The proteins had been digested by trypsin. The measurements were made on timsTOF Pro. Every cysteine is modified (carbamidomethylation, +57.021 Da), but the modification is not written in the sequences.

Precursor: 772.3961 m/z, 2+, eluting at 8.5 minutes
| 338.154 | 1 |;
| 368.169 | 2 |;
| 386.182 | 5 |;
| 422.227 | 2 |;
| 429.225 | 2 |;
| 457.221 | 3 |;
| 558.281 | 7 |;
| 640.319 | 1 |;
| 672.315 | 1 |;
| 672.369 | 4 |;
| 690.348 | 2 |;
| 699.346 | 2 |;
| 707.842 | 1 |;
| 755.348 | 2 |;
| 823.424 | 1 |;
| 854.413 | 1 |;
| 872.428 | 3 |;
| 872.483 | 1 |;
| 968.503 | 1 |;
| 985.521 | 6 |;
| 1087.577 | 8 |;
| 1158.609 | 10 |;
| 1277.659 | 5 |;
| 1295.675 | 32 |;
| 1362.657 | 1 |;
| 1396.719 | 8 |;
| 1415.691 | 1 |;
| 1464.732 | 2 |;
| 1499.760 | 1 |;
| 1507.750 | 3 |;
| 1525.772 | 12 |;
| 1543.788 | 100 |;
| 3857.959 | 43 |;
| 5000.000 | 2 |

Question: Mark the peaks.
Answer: 422.227 y(4), 672.369 y(6) +IH, 872.483 y(8) +TV, 1087.577 y(10) +TN, 1158.609 y(11) +A, 1295.675 y(12) +H, 1396.719 y(13) +T, 386.182 b(3) +FTH, 457.221 b(4) +A, 672.315 b(6) +TN, 872.428 b(8) +TV, 985.521 b(9) +I, 699.346 b(13)^2, 1277.659 y(12)-18, 368.169 b(3)-18, 755.348 b(7)-18, 854.413 b(8)-18, 690.348 b(13)-18^2, 429.225 a(4), 1543.788 precursor

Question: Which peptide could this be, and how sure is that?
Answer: FTHATNTVIHSSTK
ID confidence: near certain, 99%
Alternative assignments: n/a

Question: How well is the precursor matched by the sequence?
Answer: Theoretical m/z 772.3968; mass error -0.9 ppm.